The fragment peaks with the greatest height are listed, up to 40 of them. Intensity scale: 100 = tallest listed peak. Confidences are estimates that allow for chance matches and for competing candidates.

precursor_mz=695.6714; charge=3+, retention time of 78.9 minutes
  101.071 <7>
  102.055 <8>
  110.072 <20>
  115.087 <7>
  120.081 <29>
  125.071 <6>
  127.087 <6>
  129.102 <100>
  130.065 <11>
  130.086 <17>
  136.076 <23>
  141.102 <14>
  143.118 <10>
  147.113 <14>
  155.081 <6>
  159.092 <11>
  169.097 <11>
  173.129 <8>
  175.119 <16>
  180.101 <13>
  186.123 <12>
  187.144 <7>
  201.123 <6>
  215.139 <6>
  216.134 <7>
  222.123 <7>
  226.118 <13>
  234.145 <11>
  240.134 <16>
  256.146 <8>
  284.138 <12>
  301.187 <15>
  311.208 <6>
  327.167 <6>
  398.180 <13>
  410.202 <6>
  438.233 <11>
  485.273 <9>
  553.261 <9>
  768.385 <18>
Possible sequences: {"EKSM[+15.9949]PWNVDTLSKDGFSK": "90%"}
Calculated mass: 2083.9885 Da; Matched intensity: 51%; Taxon: Homo sapiens; Stretches of unproven order: E1-L11, S12-K13, G15-F16
Peak labels: y1-H2O+ (129.102); imm F (120.081); y7+ (768.385); y1-NH3+ (130.086); b2-H2O+ (240.134); y1+ (147.113); internal PWN (398.180); y4+ (438.233); y2+ (234.145); imm W (159.092); y5+ (553.261); a1+ (102.055); y2-H2O+ (216.134); b3-H2O+ (327.167)

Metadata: Species: Homo sapiens. Conditions of this sample: strain: HUVEC (primary human umbilical vein endothelial cells); material: endothelial cells; extract: cytoplasmic protein fraction; treatment: untreated control; method: Q Exactive, data-dependent acquisition, label-free. Proteins were proteolysed with trypsin. Fragmentation technique: HCD.